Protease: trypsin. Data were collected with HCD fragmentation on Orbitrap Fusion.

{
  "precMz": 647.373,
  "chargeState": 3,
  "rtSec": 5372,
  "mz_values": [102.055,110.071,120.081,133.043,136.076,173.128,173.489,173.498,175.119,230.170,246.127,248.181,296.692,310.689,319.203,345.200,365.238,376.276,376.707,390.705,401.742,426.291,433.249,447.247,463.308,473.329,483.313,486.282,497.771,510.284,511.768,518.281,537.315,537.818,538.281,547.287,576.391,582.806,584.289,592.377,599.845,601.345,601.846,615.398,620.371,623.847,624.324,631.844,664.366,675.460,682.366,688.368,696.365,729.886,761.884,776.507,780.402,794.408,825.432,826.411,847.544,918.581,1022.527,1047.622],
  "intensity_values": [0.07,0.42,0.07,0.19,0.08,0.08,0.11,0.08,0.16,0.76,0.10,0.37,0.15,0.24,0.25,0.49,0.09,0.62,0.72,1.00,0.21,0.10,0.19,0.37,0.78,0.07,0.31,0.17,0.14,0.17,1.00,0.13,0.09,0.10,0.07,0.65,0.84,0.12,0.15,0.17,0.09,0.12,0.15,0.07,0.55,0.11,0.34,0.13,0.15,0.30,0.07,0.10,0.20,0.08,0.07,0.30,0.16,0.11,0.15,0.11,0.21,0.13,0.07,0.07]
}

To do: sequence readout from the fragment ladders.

The precursor m/z of 647.373 at charge 3+ translates to a neutral mass of 1939.097 Da.

y ladder as read from the C-terminus, with water plus a proton (19.018) as the base:
y1 376.276: +357.258 = K(+229.16)
y2 463.308: +87.032 = S
y3 576.391: +113.083 = L/I
y4 675.460: +99.069 = V
y5 776.507: +101.047 = T
y6 847.544: +71.037 = A
y7 918.581: +71.037 = A
y8 1047.622: +129.041 = E
Last y -> MH+ (whole peptide): 892.48 = an open gap

From the N-terminus, the b series, with one proton (1.007) as its origin:
b2 426.291: +425.284 = a gap (could be P + V, after taking off the terminal +229.16, in either order)
b3 483.313: +57.022 = G
b4 620.371: +137.058 = H
b5 780.402: +160.031 = C(+57.02)
b7 1022.527: +242.125 = a gap (could be E + L/I, in either order)

Between the cleavages of b 780.402 and y 1047.622, by the precursor mass: 113.09 = L/I

What the steps support is [gap 425.284]GHC(cam)LEAATVLSK(tmt); they leave the rest open. I and L are not distinguished.

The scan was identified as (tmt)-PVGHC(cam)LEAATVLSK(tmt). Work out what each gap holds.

(tmt)-PV weighs 425.284, for the gap of 425.284.
Peptide mass: 1939.097 Da (calculated).

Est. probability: 0.99
Fragment annotation: 102.055 -> imm(E), 110.071 -> imm(H), 133.043 -> imm(C(cam)), 230.170 -> intact tag, 310.689 -> b4^2, 376.276 -> y1, 390.705 -> b5^2, 426.291 -> b2, 447.247 -> b6^2, 463.308 -> y2, 483.313 -> b3, 511.768 -> b7^2, 538.281 -> b8-H2O^2, 547.287 -> b8^2, 576.391 -> y3, 582.806 -> b9^2, 592.377 -> a4, 620.371 -> b4, 624.324 -> b10-H2O^2, 675.460 -> y4, 776.507 -> y5, 780.402 -> b5, 847.544 -> y6, 918.581 -> y7, 1022.527 -> b7, 1047.622 -> y8